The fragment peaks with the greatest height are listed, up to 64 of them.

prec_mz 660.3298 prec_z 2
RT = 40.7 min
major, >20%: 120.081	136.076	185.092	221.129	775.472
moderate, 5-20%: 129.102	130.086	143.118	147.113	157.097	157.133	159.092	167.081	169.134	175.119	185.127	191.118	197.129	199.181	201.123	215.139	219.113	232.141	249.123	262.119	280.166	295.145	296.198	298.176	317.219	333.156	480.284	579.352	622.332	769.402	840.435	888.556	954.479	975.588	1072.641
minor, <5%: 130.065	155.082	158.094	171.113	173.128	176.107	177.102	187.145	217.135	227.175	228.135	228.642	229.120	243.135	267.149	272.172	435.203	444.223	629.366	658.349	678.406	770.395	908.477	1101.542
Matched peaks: 175.119 = y(1); 622.332 = y(5); 769.402 = y(6); 840.435 = y(7); 954.479 = y(8); 1101.542 = y(9); 219.113 = b(2); 158.094 = y(1)-NH3; 191.118 = a(2); 333.156 = int AFN; 120.081 = immonium F
Possible sequences:
1. FAFNAFSFVNR 0.99
Error: -0.6 ppm | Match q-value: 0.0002 | Precursor neutral mass: 1318.645 Da | Order taken from the database: F1-A2, S7-N10

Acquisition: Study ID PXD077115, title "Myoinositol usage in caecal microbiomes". The analysed material came from Gallus gallus. Sample details: material: enrichment culture cell pellet from caecal digesta; treatment: 13C-labelled myo-inositol, 1 mM; dose: 1 mM; time: 8 hour incubation; medium: anaerobic minimal medium, 39 °C. The proteins underwent trypsin digestion. Which instrument and fragmentation? Q Exactive HF and HCD.